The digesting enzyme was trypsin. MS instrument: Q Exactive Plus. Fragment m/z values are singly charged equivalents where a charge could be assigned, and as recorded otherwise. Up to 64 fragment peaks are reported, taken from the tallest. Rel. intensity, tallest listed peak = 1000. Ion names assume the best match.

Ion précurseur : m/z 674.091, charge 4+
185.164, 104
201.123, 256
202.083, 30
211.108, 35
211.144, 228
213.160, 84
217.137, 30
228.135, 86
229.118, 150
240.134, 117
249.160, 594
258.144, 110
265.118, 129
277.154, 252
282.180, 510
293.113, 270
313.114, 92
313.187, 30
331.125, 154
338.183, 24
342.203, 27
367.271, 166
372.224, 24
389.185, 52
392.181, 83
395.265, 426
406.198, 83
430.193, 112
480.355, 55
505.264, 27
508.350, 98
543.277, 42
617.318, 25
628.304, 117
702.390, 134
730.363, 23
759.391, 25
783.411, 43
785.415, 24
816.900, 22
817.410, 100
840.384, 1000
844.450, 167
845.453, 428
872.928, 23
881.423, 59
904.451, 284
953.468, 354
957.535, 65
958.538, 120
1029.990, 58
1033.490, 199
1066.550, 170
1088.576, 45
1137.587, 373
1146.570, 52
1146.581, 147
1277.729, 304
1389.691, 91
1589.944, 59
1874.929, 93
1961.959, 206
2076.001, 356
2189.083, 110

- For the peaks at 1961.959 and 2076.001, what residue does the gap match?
  The residue matching the gap of 114.042 is asparagine (N), residue mass 114.043.

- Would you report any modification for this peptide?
  No, none to report.

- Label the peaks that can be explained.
  y3 +PQK 372.22
y6 +SSR 702.39
y7 +D 817.41
y8 +S 904.45
y9 +E 1033.49
y10 +L 1146.57
y12 +GW 1389.69
y13++ +K 759.39
y14++ +D 816.90
y15++ +E 881.42
y16 +L 1874.93
y17 +S 1961.96
y18 +N 2076.00
y19 +L 2189.08
y19+++ 730.36
b2 +IY 277.15
b3 +E 406.20
b4 +V 505.26
y2-NH3 258.14
y18-NH3++ 1029.99
a2 249.16
internal EVL 342.20
internal YEV 392.18
internal EDKG 430.19

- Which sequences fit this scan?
  IYEVLNSLEDKGWLESDSSRPQK
ID confidence: high